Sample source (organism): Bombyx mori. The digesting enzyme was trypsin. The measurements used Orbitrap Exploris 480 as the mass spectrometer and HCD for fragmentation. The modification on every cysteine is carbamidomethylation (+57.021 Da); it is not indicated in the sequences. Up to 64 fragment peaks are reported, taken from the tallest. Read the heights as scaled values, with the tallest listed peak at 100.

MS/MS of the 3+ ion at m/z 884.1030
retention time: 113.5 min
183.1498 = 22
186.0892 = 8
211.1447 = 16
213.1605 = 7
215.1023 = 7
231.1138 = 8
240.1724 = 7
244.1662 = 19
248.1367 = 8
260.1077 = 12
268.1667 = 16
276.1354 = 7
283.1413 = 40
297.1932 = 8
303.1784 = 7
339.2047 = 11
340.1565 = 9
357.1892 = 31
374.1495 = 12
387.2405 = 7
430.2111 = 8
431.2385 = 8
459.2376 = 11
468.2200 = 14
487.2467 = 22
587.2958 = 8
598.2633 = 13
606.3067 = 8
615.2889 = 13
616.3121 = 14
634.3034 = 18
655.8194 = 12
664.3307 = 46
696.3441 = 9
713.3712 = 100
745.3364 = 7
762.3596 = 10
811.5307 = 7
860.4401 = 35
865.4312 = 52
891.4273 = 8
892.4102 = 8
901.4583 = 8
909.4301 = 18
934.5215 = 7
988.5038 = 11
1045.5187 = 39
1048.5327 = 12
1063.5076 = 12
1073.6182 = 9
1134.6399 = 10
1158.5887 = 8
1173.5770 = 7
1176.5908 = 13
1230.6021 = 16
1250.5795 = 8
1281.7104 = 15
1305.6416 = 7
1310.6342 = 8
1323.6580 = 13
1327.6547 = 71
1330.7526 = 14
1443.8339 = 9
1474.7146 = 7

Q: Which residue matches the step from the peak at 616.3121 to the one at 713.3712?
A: Taking the difference yields 97.0591, in agreement with proline (P), residue mass 97.0528.

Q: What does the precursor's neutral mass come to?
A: The neutral mass is 2649.287 Da, from (m/z − 1.00728) × 3.

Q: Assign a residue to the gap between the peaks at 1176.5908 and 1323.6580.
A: Peak-to-peak difference 147.0672; matches phenylalanine (F), residue mass 147.0684.

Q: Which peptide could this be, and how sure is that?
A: QFPGQGFFPGLFPGQGQFPGQQQR
Match probability: 0.99
Other contenders: none

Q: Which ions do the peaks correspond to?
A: 713.3712: y6; 1327.6547: y12; 664.3307: y12++; 283.1413: internal-PGQ; 1045.5187: y9; 860.4401: y7; 357.1892: y6++; 634.3034: internal-PGQGFF; 909.4301: b8; 1230.6021: y11; 268.1667: internal-PGL; 616.3121: y5; 468.2200: internal-PGQGQ; 1176.5908: b11; 615.2889: b6; 1323.6580: b12; 598.2633: b6-NH3; 655.8194: y12-NH3++; 1063.5076: b10; 988.5038: y8; 762.3596: b7; 696.3441: y6-NH3; 248.1367: a2; 587.2958: y10++; 892.4102: b8-NH3; 186.0892: internal-GQ; 430.2111: b4; 1310.6342: y12-NH3; 1158.5887: b11-H2O; 891.4273: b8-H2O; 431.2385: y3; 745.3364: b7-NH3; 276.1354: b2; 1474.7146: y13; 1305.6416: b12-H2O; 1173.5770: y10; 303.1784: y2

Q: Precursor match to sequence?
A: That is an error of -0.2 ppm, since the calculated m/z is 884.1032.

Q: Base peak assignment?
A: The peak at m/z 713.3712 comes from y6, that is, the last 6 residues (PGQQQR), charge 1+.